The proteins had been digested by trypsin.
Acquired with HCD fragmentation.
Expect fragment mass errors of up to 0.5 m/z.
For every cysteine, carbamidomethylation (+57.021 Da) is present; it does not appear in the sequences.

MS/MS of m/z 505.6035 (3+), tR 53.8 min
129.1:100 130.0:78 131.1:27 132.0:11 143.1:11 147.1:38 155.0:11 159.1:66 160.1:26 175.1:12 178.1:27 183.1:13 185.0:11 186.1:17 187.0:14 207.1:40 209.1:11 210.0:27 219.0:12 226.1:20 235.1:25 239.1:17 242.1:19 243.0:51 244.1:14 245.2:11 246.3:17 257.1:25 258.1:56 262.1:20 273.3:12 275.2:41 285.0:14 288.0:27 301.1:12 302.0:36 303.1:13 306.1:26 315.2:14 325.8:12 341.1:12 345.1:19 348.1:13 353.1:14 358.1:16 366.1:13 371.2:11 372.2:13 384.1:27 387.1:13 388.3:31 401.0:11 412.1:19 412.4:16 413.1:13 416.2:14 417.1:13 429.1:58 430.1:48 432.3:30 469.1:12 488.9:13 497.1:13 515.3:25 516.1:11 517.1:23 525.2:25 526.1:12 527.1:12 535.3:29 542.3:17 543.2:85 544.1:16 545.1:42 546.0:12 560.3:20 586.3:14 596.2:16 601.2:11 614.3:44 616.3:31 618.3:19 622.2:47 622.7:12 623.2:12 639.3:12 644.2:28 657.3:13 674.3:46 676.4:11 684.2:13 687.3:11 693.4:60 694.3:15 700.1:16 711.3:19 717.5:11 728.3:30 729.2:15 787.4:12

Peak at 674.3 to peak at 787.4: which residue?
Gap 113.1: leucine or isoleucine (L/I), residue mass 113.1.

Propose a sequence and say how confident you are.
KGEDLANINQWVK
Confidence: 99%
Competing matches: none in contention

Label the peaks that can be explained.
- y1-H2O, 129.1
- y1, 147.1
- imm W, 159.1
- b2, 186.1
- b3, 315.2
- y3, 432.3
- b5-H2O, 525.2
- b10 2+ or y4-H2O, 542.3
- b5 or y9 2+, 543.2
- y4, 560.3
- b6, 614.3
- y5, 674.3
- b7, 728.3
- b7 isotope, 729.2
- y6, 787.4

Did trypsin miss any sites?
Cleavage did not occur after K1; the total is 1.

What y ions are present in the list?
y1, y3, y4, y5 and y6.

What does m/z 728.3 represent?
m/z 728.3 is assigned as b7, that is, the first 7 residues (KGEDLAN), charge 1+.

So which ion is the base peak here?
The annotation at m/z 129.1 is y1-H2O, which stands for the last residue (K), charge 1+ after loss of water.